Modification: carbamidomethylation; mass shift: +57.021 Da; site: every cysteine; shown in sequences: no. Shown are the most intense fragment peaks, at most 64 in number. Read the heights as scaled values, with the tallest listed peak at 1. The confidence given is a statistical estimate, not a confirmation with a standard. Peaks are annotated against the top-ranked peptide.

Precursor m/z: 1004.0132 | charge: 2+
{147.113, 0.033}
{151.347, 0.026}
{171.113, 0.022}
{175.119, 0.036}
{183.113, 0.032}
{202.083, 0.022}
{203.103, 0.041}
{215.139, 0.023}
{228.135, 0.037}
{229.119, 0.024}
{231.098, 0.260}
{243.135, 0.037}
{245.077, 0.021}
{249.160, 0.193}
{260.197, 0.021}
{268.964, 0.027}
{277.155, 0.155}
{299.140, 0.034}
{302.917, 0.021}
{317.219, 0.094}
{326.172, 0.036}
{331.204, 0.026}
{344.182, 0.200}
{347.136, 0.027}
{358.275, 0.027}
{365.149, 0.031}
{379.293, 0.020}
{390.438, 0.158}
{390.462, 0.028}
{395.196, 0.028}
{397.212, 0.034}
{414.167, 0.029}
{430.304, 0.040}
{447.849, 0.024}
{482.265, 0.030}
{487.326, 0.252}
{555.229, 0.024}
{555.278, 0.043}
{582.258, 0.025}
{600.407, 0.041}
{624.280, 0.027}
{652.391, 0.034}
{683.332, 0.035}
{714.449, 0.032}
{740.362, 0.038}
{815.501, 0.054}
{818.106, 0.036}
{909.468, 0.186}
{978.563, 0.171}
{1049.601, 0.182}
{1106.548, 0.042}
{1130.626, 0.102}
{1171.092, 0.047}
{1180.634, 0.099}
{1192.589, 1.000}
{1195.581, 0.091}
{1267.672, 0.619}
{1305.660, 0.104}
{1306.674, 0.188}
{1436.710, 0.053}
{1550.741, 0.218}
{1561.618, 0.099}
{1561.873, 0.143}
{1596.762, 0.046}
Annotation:
* 147.113 = y1
* 228.135 = internal GIG
* 249.160 = a2
* 260.197 = y2
* 277.155 = b2
* 317.219 = y3
* 347.136 = internal YSN-H2O
* 365.149 = internal YSN
* 414.167 = internal YYS
* 430.304 = y4
* 487.326 = y5
* 600.407 = y6
* 714.449 = y7
* 740.362 = b6
* 815.501 = y8
* 978.563 = y9
* 1049.601 = y10
* 1180.634 = y11
* 1267.672 = y12
Likeliest peptide: IYYSNVSMAYTNIGIGLK
Confidence: 0.90
Formula: C92H143N21O27S
Calculated monoisotopic mass: 2006.0183 Da
Precursor mass error: -3.2 ppm
Intensity explained: 36%
Order not fixed by the main ion series: I1-Y2, Y3-V6

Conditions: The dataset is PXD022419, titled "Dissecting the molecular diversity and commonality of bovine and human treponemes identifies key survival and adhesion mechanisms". Sample details: organism: Treponema phagedenis; material: cell pellet. Peptides were produced with trypsin as the protease. MS used: Q Exactive.